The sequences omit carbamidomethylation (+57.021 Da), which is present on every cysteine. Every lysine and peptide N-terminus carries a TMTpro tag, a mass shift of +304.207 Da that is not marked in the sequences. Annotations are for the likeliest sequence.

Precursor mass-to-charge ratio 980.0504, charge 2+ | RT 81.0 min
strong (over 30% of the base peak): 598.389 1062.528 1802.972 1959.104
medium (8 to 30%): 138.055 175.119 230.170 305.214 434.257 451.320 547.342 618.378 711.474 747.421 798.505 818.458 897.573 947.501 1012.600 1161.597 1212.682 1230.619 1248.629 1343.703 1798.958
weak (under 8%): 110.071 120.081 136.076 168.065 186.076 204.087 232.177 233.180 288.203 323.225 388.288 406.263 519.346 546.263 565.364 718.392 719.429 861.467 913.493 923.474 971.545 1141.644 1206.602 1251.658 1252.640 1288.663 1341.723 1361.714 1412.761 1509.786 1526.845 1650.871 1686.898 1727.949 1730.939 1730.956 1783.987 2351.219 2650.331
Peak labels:
  451.32 y1 +K
  598.39 y2 +F
  711.47 y3 +I
  798.51 y4 +S
  897.57 y5 +V
  1012.60 y6 +D
  1141.64 y7 +E
  1212.68 y8 +A
  1341.72 y9 +E
  1412.76 y10 +A
  434.26 b1 +E
  547.34 b2 +L
  618.38 b3 +A
  747.42 b4 +E
  818.46 b5 +A
  947.50 b6 +E
  1062.53 b7 +D
  1161.60 b8 +V
  1248.63 b9 +S
  1361.71 b10 +I
  1230.62 b9-H2O
  1343.70 b10-H2O
  406.26 a1
  519.35 a2
  719.43 a4
  971.55 prec-NH3^2
  1959.10 prec
  120.08 F immonium
  305.21 tag ion
Top hit: ELAEAEDVSIFK (secure, 99%)
Mods: only the fixed ones
Formula: C76[13C]14H145N15[15N]4O28
Calculated mass: 1958.0858 Da
Error: +0.3 ppm
Share of listed intensity explained: 69%
Bonds covered: 11 of 11
Observed mass: 1958.086 Da

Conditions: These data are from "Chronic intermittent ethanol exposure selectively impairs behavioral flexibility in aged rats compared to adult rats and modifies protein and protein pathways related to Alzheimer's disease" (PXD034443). The origin of the sample is Rattus norvegicus. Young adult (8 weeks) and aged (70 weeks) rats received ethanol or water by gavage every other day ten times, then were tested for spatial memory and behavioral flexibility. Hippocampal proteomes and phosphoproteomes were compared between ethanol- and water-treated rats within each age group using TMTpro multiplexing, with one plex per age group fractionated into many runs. Conditions of this sample: material: hippocampus; time: young adult (8 weeks old at start); tmt mix: ethanol gavage and water gavage rats; fraction: 21. Digestion was done with trypsin. Instrument of acquisition: Q Exactive HF.